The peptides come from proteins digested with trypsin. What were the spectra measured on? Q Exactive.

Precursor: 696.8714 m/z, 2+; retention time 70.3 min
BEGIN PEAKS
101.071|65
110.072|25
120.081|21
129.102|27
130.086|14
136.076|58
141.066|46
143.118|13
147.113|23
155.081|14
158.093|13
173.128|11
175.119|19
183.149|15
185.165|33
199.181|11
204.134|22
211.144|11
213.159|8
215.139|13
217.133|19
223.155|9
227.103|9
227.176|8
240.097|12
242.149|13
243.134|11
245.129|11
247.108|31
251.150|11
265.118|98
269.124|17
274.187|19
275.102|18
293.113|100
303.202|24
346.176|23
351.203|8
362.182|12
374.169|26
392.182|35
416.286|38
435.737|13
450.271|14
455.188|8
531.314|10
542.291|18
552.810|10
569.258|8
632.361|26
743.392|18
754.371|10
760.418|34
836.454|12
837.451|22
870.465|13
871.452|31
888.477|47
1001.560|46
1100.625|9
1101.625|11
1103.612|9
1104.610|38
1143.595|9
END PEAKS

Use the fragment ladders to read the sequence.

The precursor's neutral mass is 1391.728 Da, given m/z 696.8714 and charge 2+.

y ions in order from the C-terminus, measured from water plus a proton (19.018):
y1 147.113: +128.095 = K
y 303.202: +156.089 = a gap that may be R, or G + V (this step gives no order)
y 416.286: +113.084 = L/I
y 531.314: +115.028 = D
y 632.361: +101.047 = T
y 760.418: +128.057 = Q
y 888.477: +128.059 = Q
y 1001.560: +113.083 = L/I
y 1100.625: +99.065 = V
The whole peptide (MH+) lies 292.11 above the last y ion, matching a gap that may be E + Y (this step gives no order)

b-ion series, N-terminus onward, starting at 1.007 (a proton):
b2 293.113: +292.106 = a gap that may be E + Y (this step gives no order)
b3 392.182: +99.069 = V

Combined: [gap 292.106]VLQQTDL[gap 156.089]K. These steps give only the mass of each gap. Read L as L or I.

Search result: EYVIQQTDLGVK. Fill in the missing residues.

EY accounts for the 292.106 gap (calc. 292.106).
GV accounts for the 156.089 gap (calc. 156.090).
Its calculated mass is 1391.730 Da, and the precursor gives 1391.728.

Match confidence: 0.99
Ions assigned:
- Q immonium, 101.071
- y1-H2O, 129.102
- y1-NH3, 130.086
- Y immonium, 136.076
- y1, 147.113
- internal-VI-CO, 185.165
- internal-VI, 213.159
- internal-IQ, 242.149
- a2, 265.118
- b2-H2O, 275.102
- b2, 293.113
- y3, 303.202
- b3-H2O, 374.169
- b3, 392.182
- y4, 416.286
- y8-H2O^2, 435.737
- y5, 531.314
- y6, 632.361
- y7-NH3, 743.392
- y7, 760.418
- y8-H2O, 870.465
- y8-NH3, 871.452
- y8, 888.477
- y9, 1001.560
- y10, 1100.625
- y10 M+1, 1101.625